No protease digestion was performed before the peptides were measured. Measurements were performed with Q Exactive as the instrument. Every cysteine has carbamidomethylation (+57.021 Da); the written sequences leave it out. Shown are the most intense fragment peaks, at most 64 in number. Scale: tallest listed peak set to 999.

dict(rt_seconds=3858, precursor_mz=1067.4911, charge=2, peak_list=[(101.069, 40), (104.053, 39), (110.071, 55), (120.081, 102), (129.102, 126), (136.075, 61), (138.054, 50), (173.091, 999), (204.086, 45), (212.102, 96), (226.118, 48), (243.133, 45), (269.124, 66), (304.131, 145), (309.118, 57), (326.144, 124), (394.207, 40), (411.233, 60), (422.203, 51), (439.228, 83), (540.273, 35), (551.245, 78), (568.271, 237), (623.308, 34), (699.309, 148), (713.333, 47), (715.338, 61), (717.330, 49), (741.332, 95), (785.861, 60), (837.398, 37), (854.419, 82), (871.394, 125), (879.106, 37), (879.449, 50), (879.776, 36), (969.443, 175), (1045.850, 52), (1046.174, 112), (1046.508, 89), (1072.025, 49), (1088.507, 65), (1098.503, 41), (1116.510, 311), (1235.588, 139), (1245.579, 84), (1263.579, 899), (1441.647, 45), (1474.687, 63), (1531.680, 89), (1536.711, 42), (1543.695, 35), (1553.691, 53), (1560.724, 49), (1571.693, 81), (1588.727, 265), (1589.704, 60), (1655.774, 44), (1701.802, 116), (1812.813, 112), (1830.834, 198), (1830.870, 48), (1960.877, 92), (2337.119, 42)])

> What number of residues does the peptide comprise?
Peptide length = 20 residues.

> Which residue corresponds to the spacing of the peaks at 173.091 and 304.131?
The step is 131.040; methionine (M) has residue mass 131.040 and matches it.

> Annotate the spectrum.
imm(Q): 101.069
imm(M): 104.053
imm(H): 110.071
imm(F): 120.081
y2: 173.091
int. PN: 212.102
int. IE: 243.133
int. PNG: 269.124
y3: 304.131
int. PNGG: 326.144
int. PNGGI: 439.228
int. PNGGIE: 568.271
a7: 713.333
b7: 741.332
b15-18^2+: 785.861
b8: 854.419
y9: 871.394
b9: 969.443
b10-18: 1098.503
b10: 1116.510
a11: 1235.588
b11-18: 1245.579
b11: 1263.579
a15: 1560.724
b15-17: 1571.693
b15: 1588.727
b16: 1701.802
b17: 1830.834

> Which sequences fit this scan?
1. MSQTVGHLDFFPNGGIEMPG | 99%

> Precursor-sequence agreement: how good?
theoretical_mz=1067.4902; error=+0.8 ppm.

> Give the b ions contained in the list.
b7, b8, b9, b10, b11, b15, b16 and b17.

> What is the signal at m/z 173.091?
The peak at m/z 173.091 comes from y2, that is, the last 2 residues (PG), charge 1+.

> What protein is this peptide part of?
Pancreatic triacylglycerol lipase (Pnlip, Q6P8U6), residues 234 to 253.